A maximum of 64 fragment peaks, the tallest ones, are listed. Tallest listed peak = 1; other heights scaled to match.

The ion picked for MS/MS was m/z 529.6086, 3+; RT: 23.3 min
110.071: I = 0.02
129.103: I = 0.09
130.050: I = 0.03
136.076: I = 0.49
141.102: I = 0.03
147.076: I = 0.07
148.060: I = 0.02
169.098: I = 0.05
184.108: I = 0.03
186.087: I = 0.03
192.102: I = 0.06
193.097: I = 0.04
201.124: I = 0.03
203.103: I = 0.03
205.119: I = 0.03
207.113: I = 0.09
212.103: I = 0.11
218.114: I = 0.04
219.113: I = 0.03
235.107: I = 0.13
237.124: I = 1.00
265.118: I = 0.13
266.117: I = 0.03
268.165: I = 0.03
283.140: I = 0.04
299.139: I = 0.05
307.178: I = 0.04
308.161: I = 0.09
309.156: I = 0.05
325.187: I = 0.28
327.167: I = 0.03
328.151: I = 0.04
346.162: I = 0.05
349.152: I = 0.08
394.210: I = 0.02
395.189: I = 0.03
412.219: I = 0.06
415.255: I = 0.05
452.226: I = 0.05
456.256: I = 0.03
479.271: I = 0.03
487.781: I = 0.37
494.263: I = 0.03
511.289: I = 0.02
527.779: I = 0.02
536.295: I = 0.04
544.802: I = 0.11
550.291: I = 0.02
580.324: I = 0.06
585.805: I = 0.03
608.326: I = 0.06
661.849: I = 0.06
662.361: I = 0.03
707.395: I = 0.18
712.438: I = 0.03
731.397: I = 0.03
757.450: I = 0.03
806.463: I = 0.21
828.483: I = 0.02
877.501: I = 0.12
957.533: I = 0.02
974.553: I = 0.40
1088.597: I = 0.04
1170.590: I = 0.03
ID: TYYANPAVVRPHAQ
Probability correct: 0.99
Close rivals: none
Modifications: none
Molecular formula: C72H107N21O20
Precursor error: +2.4 ppm
Species: Homo sapiens
Precursor neutral mass: 1585.804 Da
Order not fixed by the main ion series: T1-Y2, P11-H12
Identified fragments: 110.071 is H immonium | 130.050 is y_1-NH3 | 136.076 is Y immonium | 141.102 is internal PA-CO | 147.076 is y_1 | 169.098 is internal PA | 184.108 is internal NP-CO | 186.087 is internal AN | 207.113 is internal YA-CO | 212.103 is internal NP | 218.114 is y_2 | 235.107 is internal YA | 237.124 is a_2 | 265.118 is b_2 | 268.165 is internal PAV | 283.140 is internal ANP | 349.152 is internal YAN | 452.226 is y_4 | 479.271 is y_9-NH3 2+ | 487.781 is y_9 2+ | 544.802 is y_10 2+ | 580.324 is y_11 2+ | 608.326 is y_5 | 661.849 is y_12 2+ | 707.395 is y_6 | 806.463 is y_7 | 877.501 is y_8 | 957.533 is y_9-NH3 | 974.553 is y_9 | 1088.597 is y_10

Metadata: The material is from Homo sapiens. Recorded for this sample: material: breast milk. The technique used to fragment the peptides was HCD.